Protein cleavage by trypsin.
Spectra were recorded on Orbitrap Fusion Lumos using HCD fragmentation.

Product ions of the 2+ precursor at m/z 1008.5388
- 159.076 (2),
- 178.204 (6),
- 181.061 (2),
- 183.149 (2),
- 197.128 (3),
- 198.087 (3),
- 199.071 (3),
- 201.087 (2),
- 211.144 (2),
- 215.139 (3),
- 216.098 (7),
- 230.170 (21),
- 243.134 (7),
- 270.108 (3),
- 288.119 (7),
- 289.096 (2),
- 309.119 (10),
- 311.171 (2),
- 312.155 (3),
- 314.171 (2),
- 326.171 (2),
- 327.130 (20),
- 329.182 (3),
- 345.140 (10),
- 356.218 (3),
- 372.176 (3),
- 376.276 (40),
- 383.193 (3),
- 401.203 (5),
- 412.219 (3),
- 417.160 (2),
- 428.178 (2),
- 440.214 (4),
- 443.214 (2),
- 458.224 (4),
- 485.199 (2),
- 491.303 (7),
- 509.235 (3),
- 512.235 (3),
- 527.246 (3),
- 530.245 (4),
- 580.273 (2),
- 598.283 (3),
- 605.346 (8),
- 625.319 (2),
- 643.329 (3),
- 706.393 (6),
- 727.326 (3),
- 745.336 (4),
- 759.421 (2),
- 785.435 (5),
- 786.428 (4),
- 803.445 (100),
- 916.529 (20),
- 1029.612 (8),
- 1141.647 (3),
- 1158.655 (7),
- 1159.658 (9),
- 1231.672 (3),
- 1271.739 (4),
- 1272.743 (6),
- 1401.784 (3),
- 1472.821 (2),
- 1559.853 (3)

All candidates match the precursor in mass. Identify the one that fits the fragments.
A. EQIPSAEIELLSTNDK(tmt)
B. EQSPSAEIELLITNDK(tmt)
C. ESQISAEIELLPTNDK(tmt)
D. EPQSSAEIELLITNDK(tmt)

C; ESQISAEIELLPTNDK(tmt).

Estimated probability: 0.99
Annotation: 376.276 (y1) | 491.303 (y2) | 605.346 (y3) | 706.393 (y4) | 803.445 (y5) | 916.529 (y6) | 1029.612 (y7) | 1158.655 (y8) | 1271.739 (y9) | 345.140 (b3) | 458.224 (b4) | 745.336 (b7) | 785.435 (y5-H2O) | 199.071 (b2-H2O) | 327.130 (b3-H2O) | 440.214 (b4-H2O) | 527.246 (b5-H2O) | 598.283 (b6-H2O) | 727.326 (b7-H2O) | 159.076 (internal SA) | 183.149 (internal LP-CO) | 198.087 (internal SQ-H2O) | 201.087 (internal AE) | 211.144 (internal LP) | 215.139 (internal EI-CO) | 216.098 (internal SQ) | 243.134 (internal EI) | 270.108 (internal SAE-H2O) | 288.119 (internal SAE) | 311.171 (internal SQI-H2O) | 314.171 (internal AEI) | 329.182 (internal SQI) | 356.218 (internal IEL) | 372.176 (internal EIE) | 401.203 (internal ISAE) | 428.178 (internal PTND) | 443.214 (internal AEIE) | 230.170 (whole tag) | 1159.658 (y8 13C) | 1272.743 (y9 13C)